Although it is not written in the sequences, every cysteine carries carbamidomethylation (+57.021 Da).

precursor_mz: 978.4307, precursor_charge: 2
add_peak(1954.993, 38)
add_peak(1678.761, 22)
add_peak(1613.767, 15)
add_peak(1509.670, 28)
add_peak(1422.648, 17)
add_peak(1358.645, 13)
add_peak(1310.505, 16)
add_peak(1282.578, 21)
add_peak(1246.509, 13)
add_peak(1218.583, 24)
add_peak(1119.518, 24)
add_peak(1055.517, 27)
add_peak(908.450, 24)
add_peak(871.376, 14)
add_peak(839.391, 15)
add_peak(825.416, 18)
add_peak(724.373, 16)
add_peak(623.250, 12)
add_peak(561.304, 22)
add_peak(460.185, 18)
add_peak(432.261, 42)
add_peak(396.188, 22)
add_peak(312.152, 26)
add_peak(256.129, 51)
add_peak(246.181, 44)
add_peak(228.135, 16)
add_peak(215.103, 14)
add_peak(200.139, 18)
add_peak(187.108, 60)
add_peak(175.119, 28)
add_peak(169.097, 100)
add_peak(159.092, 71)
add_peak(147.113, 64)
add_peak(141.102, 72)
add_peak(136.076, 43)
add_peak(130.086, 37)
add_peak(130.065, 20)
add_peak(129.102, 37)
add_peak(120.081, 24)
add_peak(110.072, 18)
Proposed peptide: DVPASGM(+15.99)YFM(+15.99)TYEWVK - secure, 99%
Mods: oxidation on M7 and oxidation on M10 | Chemical formula: C90H126N18O27S2 | Error: -0.7 ppm | Cleavages seen: 10 of 15 | Neutral mass: 1954.847 Da | Order not shown by the fragments: D1-V2, A4-M7, F9-M10
Peaks accounted for:
add_peak(1954.993, 38) [unassigned]
add_peak(1678.761, 22) [unassigned]
add_peak(1613.767, 15) [unassigned]
add_peak(1509.670, 28) [y12-CH4SO]
add_peak(1422.648, 17) [y11-CH4SO]
add_peak(1358.645, 13) [unassigned]
add_peak(1310.505, 16) [unassigned]
add_peak(1282.578, 21) [y9]
add_peak(1246.509, 13) [unassigned]
add_peak(1218.583, 24) [y9-CH4SO]
add_peak(1119.518, 24) [y8]
add_peak(1055.517, 27) [y8-CH4SO]
add_peak(908.450, 24) [y7-CH4SO]
add_peak(871.376, 14) [y14^2+]
add_peak(839.391, 15) [unassigned]
add_peak(825.416, 18) [y6]
add_peak(724.373, 16) [y5]
add_peak(623.250, 12) [PASGM(+15.99)Y internal]
add_peak(561.304, 22) [y4]
add_peak(460.185, 18) [PASGM(+15.99) internal]
add_peak(432.261, 42) [y3]
add_peak(396.188, 22) [unassigned]
add_peak(312.152, 26) [b3]
add_peak(256.129, 51) [PAS internal]
add_peak(246.181, 44) [y2]
add_peak(228.135, 16) [unassigned]
add_peak(215.103, 14) [b2]
add_peak(200.139, 18) [unassigned]
add_peak(187.108, 60) [a2]
add_peak(175.119, 28) [unassigned]
add_peak(169.097, 100) [PA internal]
add_peak(159.092, 71) [immonium W]
add_peak(147.113, 64) [y1]
add_peak(141.102, 72) [PA-CO internal]
add_peak(136.076, 43) [immonium Y]
add_peak(130.086, 37) [y1-NH3]
add_peak(130.065, 20) [unassigned]
add_peak(129.102, 37) [y1-H2O]
add_peak(120.081, 24) [immonium F]
add_peak(110.072, 18) [unassigned]

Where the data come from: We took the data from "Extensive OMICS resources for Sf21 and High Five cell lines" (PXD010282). Species in the dataset: Spodoptera frugiperda and Trichoplusia ni. The sample: strain: Sf21; material: cells; extract: tryptic peptides, high pH reversed-phase prefractionated; method: MaxQuant Andromeda peak list, HCD FTMS. Proteolytic enzyme: trypsin. Processing: isotope clusters collapsed and converted to charge 1; other peaks left as measured.